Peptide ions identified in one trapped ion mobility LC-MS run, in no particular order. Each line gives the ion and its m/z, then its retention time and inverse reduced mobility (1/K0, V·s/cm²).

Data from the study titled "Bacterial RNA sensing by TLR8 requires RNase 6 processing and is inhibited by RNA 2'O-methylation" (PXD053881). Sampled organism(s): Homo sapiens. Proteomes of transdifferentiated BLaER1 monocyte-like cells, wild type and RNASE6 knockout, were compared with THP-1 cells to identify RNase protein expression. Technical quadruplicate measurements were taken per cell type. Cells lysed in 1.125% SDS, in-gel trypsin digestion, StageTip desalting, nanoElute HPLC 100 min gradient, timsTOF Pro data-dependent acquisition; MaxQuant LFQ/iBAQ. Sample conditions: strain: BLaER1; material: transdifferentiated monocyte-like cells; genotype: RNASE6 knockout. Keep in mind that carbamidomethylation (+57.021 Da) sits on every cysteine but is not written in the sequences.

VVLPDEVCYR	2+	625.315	49.1	0.949
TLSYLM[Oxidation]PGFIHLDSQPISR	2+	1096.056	95.1	1.281
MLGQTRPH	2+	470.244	7.0	0.837
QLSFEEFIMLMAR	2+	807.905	94.9	1.046
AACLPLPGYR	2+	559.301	50.1	0.872
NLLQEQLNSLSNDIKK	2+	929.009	74.2	1.199
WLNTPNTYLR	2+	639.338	56.6	0.938
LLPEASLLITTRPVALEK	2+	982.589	77.0	1.296
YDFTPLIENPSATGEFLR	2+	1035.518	85.3	1.181
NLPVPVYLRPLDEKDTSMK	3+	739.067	67.0	0.922
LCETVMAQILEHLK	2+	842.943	84.8	1.166
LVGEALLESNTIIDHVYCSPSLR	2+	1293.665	83.9	1.401
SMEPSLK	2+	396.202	15.3	0.745
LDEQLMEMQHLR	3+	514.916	50.8	0.808
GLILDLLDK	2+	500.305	82.4	0.833
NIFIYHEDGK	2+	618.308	31.6	0.916
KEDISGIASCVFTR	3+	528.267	59.7	0.786
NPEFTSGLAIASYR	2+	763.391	65.3	1.079
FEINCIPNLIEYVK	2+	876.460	88.0	1.091
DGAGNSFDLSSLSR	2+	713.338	61.0	0.970
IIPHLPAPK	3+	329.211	32.1	0.721
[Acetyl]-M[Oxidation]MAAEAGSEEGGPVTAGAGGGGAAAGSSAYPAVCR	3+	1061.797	64.4	1.281
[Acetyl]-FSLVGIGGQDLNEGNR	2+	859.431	84.0	1.057
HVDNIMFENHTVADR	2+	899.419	31.2	1.091
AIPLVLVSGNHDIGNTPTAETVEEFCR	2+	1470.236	79.0	1.478
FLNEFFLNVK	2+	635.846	81.7	0.934
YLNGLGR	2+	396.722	14.4	0.768
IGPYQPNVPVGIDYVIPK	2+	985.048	80.9	1.124
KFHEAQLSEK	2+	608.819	7.0	0.913
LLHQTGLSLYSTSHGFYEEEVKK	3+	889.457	53.1	1.084
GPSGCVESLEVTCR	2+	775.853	37.2	1.011
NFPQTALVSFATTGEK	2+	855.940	74.3	1.068
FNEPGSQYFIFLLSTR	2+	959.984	89.8	1.154
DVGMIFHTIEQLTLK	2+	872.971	92.3	1.131
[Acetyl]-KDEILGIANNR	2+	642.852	39.9	0.944
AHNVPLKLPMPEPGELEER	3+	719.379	62.1	0.902
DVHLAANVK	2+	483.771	14.9	0.821
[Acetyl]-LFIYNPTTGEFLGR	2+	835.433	91.7	1.027
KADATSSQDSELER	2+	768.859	7.4	0.997
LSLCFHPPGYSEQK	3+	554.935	54.9	0.762
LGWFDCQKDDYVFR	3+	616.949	72.3	0.845
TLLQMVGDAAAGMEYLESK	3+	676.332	91.8	0.954
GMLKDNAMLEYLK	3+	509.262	65.3	0.809
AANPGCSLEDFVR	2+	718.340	59.5	0.987
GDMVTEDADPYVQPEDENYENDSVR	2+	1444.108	59.3	1.387
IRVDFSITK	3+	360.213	44.5	0.720
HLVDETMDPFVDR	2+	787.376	57.9	1.039